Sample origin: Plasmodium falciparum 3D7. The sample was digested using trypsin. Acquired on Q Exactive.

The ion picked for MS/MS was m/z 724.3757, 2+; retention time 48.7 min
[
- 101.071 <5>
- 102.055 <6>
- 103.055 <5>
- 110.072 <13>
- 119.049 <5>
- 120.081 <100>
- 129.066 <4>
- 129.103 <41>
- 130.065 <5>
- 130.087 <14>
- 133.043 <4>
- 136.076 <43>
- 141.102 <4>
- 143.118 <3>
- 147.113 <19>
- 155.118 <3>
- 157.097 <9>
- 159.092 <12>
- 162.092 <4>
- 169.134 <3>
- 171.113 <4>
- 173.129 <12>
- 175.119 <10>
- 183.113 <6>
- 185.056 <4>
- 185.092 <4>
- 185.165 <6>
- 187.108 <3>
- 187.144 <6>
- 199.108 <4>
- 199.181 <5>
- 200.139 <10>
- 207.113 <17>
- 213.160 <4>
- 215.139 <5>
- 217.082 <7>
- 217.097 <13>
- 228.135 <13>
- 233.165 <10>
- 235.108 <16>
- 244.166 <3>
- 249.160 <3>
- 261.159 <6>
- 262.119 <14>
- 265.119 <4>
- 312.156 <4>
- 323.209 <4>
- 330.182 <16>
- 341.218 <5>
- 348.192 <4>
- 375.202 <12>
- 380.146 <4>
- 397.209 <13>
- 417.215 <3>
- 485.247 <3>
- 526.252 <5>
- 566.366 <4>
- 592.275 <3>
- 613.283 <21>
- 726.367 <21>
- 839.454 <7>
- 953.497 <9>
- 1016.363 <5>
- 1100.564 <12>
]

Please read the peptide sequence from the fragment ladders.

The neutral mass is 1446.737 Da for the 2+ precursor at m/z 724.3757.

The y ladder begins at 19.018 (water plus a proton) and is read from the C-terminus:
y1 147.113: +128.095 = K
y3 397.209: +250.096 = a gap consistent with S + Y
y4 526.252: +129.043 = E
y5 613.283: +87.031 = S
y6 726.367: +113.084 = L/I
y7 839.454: +113.087 = L/I
y8 953.497: +114.043 = N
y9 1100.564: +147.067 = F
Gap from the last y ion to MH+: 347.18 = a gap, not read here

b-ion series, N-terminus onward, starting at 1.007 (a proton):
b2 235.108: +234.101 = a gap consistent with A + Y, or F + S, or H + P
b3 348.192: +113.084 = L/I

Together the steps give [234.101]LFNLLSE[250.096]K, with each open stretch written as its mass. Read L as L or I.

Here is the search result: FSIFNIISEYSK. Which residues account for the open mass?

234.101 = FS (calculated 234.100)
250.096 = YS (calculated 250.095)
Whole peptide: calculated 1446.739 Da, measured 1446.737.

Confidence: almost certain
Identified fragments: [(147.113, "y1"), (397.209, "y3"), (526.252, "y4"), (613.283, "y5"), (726.367, "y6"), (839.454, "y7"), (953.497, "y8"), (1100.564, "y9"), (235.108, "b2"), (348.192, "b3"), (129.103, "y1-H2O"), (130.087, "y1-NH3"), (217.097, "b2-H2O"), (330.182, "b3-H2O"), (592.275, "b5-NH3"), (207.113, "a2"), (200.139, "internal-NI-CO"), (217.082, "internal-SE"), (228.135, "internal-NI"), (233.165, "internal-IF-CO"), (261.159, "internal-IF"), (262.119, "internal-FN"), (341.218, "internal-NII"), (375.202, "internal-IFN"), (380.146, "internal-SEY"), (102.055, "E immonium"), (120.081, "F immonium"), (136.076, "Y immonium")]